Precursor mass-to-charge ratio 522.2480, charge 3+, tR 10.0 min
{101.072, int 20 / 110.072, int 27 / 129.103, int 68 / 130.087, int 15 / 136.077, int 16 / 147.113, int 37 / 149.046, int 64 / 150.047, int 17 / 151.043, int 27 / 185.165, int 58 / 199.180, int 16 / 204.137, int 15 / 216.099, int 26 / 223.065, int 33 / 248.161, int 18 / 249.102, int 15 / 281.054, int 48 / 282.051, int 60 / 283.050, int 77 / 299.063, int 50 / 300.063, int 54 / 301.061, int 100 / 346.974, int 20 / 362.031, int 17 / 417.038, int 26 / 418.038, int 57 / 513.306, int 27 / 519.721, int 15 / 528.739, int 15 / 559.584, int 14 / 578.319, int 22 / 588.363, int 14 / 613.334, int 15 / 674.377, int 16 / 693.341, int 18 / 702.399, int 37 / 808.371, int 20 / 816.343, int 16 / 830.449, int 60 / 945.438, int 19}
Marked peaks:
147.113	y1 +K
248.161	y2 +T
578.319	y6
693.341	y7 +N[+0.9840]
808.371	y8 +D
945.438	y9 +H
216.099	b2 +TN
129.103	y1-H2O
130.087	y1-NH3
528.739	y10-NH3++
101.072	imm. Q
110.072	imm. H
136.077	imm. Y
Sequences that fit:
  TNYIQHDN[+0.9840]GSVSTK | 98%
PTMs: deamidation on N8
Calculated mass: 1563.7165 Da
Precursor mass error: +3.6 ppm
Bonds covered: 7 of 13
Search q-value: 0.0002
Protein: Mitochondrial chaperone BCS1 (BCS1, P32839)
Position in protein: 118-131
Organism: Saccharomyces cerevisiae
Neutral mass: 1563.722 Da
Order taken from the database: T1-N2, Y3-Q5, G9-S12

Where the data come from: In terms of species, the sample is from Saccharomyces cerevisiae. Experimental condition: material: mitochondria; genotype: fmp40 deletion; method: Orbitrap Exploris 480, DDA positive mode. Protease used: trypsin. Fragmentation technique: HCD.